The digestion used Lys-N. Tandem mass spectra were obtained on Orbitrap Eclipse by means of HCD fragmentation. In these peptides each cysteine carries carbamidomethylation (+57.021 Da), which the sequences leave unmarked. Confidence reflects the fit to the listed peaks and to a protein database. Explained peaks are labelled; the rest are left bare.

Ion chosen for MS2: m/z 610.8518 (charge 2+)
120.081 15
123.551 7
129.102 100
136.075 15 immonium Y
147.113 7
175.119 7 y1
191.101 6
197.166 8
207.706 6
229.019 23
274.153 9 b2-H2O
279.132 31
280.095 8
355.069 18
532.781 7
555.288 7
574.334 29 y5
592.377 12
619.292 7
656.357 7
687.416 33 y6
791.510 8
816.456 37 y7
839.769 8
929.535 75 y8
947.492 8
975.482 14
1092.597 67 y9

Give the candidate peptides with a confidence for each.
KYLELGITQR (confidence 0.99)